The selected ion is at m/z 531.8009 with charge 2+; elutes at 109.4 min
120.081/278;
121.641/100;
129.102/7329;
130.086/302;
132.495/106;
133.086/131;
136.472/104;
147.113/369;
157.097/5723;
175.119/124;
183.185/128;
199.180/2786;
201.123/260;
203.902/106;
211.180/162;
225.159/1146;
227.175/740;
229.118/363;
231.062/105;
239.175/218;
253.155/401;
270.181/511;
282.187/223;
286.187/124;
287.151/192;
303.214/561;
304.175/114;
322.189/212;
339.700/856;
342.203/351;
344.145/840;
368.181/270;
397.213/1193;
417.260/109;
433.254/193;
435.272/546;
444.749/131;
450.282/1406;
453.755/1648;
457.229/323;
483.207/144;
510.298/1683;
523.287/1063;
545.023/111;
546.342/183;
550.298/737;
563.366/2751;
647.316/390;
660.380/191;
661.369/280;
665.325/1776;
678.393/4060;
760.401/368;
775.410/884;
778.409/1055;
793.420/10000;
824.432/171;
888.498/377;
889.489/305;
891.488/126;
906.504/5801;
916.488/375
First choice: [Carbamyl]-LLDDLFRK
Probability: 75%
Runners-up: something else 25%
Observed mass: 1061.587 Da
Assignments: 120.081: imm(F) | 129.102: a(1) | 130.086: y(1)-NH3 | 147.113: y(1) | 157.097: b(1) | 201.123: internal LD-CO | 229.118: internal LD | 231.062: internal DD | 270.181: b(2) | 282.187: y(4)++ | 286.187: y(2)-NH3 | 303.214: y(2) | 304.175: internal FR | 339.700: y(5)++ | 344.145: internal LDD | 397.213: y(6)++ | 417.260: internal LFR | 433.254: y(3)-NH3 | 444.749: y(7)-H2O++ | 450.282: y(3) | 453.755: y(7)++ | 457.229: internal LDDL | 523.287: parent-NH3++ | 546.342: y(4)-NH3 | 563.366: y(4) | 660.380: y(5)-H2O | 661.369: y(5)-NH3 | 678.393: y(5) | 775.410: y(6)-H2O | 793.420: y(6) | 888.498: y(7)-H2O | 906.504: y(7) | 916.488: b(7)

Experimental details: The analysed material came from Trichoplusia ni. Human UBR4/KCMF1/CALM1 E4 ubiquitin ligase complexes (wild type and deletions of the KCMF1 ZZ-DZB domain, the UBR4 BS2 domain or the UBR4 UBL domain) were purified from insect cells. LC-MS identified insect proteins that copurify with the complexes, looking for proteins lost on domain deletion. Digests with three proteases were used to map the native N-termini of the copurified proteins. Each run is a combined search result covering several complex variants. Conditions of this sample: strain: High Five cells; material: purified recombinant human UBR4/KCMF1/CALM1 complex with copurified insect proteins; extract: HisTrap affinity and size-exclusion purification. Proteins were cut into peptides with trypsin. How were the spectra acquired? On Orbitrap Exploris 480, using HCD.